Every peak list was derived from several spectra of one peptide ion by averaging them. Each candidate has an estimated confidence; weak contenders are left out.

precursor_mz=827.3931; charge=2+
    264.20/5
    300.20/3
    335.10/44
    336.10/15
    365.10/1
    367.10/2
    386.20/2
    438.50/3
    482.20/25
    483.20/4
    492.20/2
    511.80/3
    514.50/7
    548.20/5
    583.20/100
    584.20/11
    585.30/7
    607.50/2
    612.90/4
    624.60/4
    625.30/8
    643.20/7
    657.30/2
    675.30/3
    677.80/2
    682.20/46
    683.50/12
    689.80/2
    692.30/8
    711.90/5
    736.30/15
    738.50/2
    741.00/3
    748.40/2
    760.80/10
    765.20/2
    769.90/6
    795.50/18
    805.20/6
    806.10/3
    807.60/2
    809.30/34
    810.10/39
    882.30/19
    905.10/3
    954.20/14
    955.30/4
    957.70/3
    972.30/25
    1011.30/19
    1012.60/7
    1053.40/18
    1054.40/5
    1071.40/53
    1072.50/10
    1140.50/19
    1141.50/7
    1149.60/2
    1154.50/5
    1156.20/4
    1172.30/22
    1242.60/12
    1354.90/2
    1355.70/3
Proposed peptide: DPSLTEESLVTFC(+57.02)R
How sure: 99%
Modifications: carbamidomethylation on C13
Protein match: Long-chain-fatty-acid--CoA ligase (fadD, P69451)
Location: 505-518
Species: Escherichia coli
Explained peaks: 300.20 b3 | 335.10 y2 | 482.20 y3 | 483.20 y3 isotope | 583.20 y4 | 584.20 y4 isotope | 625.30 b6-H2O | 643.20 b6 | 677.80 y11 2+ | 682.20 y5 | 760.80 y13-H2O 2+ | 769.90 y13 2+ | 795.50 y6 | 882.30 y7 | 954.20 b9-H2O | 955.30 b9-H2O isotope | 972.30 b9 | 1011.30 y8 | 1053.40 b10-H2O | 1054.40 b10-H2O isotope | 1071.40 b10 | 1072.50 b10 isotope | 1140.50 y9 | 1141.50 y9 isotope | 1154.50 b11-H2O | 1172.30 b11

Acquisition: The sample material stems from Escherichia coli. Fragmentation method: CID. Fragment m/z values are accurate only to about 0.5.